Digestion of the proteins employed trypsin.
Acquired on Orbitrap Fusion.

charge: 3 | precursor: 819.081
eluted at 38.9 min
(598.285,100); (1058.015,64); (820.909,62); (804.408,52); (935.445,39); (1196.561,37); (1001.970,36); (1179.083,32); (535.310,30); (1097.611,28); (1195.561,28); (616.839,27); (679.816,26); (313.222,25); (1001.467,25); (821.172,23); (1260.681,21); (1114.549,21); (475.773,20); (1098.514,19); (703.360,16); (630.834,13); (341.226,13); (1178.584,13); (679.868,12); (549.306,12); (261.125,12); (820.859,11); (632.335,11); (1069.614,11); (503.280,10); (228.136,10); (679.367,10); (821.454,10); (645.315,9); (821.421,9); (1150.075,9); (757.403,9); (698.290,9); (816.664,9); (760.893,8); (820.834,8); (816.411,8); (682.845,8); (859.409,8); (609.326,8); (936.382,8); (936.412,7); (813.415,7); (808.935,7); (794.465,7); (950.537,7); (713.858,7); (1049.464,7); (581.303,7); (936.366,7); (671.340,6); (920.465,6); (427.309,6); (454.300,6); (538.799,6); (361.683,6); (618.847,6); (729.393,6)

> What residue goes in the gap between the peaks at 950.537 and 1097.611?
The interval measures 147.074 and matches phenylalanine (F), residue mass 147.068.

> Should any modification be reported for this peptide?
No modifications to list.

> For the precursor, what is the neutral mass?
First m/z − 1.00728, then × 3: 2454.221 Da.

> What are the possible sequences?
1. VGAIIERPNFYPYMTAEENLK: 99%

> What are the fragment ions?
228.136: b3
261.125: internal YP
454.300: b5
475.773: b9++
503.280: y4
549.306: b10++
598.285: y10++
630.834: b11++
679.367: b12++
679.816: y11++
679.868: b12++ isotope
703.360: y6
760.893: b13++
804.408: y7
813.415: precursor-NH3+++
935.445: y8
950.537: b9
1001.467: y16++
1001.970: y16++ isotope
1058.015: y17++
1069.614: a10
1097.611: b10
1098.514: y9
1114.549: y18++
1150.075: y19++
1178.584: y20++
1179.083: y20++ isotope
1195.561: y10
1196.561: y10 isotope
1260.681: b11

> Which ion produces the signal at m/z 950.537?
The annotation at m/z 950.537 is b9, which stands for the first 9 residues (VGAIIERPN), charge 1+.

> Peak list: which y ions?
y4, y6, y7, y8, y9, y10, y11, y16, y17, y18, y19 and y20.

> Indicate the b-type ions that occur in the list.
b3, b5, b9, b10, b11, b12 and b13.

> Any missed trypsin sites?
None present.